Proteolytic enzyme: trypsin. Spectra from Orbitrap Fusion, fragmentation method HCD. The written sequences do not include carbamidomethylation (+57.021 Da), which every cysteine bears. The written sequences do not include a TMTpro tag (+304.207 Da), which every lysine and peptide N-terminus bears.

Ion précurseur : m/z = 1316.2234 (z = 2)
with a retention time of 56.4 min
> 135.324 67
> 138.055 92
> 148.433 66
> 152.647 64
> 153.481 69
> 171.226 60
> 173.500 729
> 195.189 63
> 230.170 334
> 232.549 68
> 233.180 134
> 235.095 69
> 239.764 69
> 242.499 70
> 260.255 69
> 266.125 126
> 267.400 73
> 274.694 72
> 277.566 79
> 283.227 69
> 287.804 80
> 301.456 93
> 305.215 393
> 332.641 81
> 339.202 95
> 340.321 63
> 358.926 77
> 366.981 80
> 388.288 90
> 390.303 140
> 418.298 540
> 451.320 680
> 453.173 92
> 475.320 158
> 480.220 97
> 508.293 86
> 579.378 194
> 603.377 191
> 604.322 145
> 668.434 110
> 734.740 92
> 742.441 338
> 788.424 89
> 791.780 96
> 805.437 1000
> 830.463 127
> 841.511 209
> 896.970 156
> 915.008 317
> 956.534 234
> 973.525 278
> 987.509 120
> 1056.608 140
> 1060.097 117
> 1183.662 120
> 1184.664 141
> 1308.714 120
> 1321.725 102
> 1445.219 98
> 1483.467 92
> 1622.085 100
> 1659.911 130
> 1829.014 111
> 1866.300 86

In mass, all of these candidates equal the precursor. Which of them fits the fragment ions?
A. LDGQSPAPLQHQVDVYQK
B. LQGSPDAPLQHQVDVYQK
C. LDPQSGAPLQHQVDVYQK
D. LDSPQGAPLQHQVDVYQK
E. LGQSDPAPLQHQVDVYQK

LGQSDPAPLQHQVDVYQK, listed as E.

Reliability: 99%
Peak assignments: 805.44 (b(5)+), 451.32 (y(1)+), 418.30 (b(1)+), 305.22 (tag ion), 742.44 (y(3)+), 973.53 (b(7)+), 956.53 (y(5)+), 841.51 (y(4)+), 579.38 (y(2)+), 603.38 (b(3)+), 475.32 (b(2)+), 604.32 (internal-PLQHQ), 1184.66 (b(9)+ isotope), 390.30 (a(1)+), 266.13 (internal-QH), 1183.66 (b(9)+), 480.22 (internal-HQVD), 339.20 (internal-PLQ)